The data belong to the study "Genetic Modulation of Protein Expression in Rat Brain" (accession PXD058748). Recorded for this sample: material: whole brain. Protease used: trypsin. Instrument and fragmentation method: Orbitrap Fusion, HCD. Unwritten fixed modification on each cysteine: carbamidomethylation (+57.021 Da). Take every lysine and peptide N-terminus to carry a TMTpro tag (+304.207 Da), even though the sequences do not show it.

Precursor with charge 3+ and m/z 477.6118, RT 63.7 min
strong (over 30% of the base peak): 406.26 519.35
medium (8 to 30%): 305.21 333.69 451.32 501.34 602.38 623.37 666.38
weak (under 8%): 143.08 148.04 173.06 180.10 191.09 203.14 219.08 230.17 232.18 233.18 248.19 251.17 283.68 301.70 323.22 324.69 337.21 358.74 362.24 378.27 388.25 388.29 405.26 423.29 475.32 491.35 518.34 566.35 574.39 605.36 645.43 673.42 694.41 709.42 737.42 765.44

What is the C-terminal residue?
Lysine (K)

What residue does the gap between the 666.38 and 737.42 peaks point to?
Observed difference: 71.04. Matching residue: alanine (A). Residue mass: 71.04.

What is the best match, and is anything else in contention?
{"TLM(ox)AAGDK": "99%"}

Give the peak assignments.
451.32 y1+; 566.35 y2+; 283.68 y2++; 623.37 y3+; 694.41 y4+; 765.44 y5+; 406.26 b1+; 519.35 b2+; 666.38 b3+; 737.42 b4+; 605.36 y3-H2O+; 501.34 b2-H2O+; 602.38 b3-CH4SO+; 673.42 b4-CH4SO+; 378.27 a1+; 491.35 a2+; 709.42 a4+; 143.08 internal-AA; 173.06 internal-GD; 191.09 internal-M(ox)A-CO; 219.08 internal-M(ox)A; 305.21 cleaved tag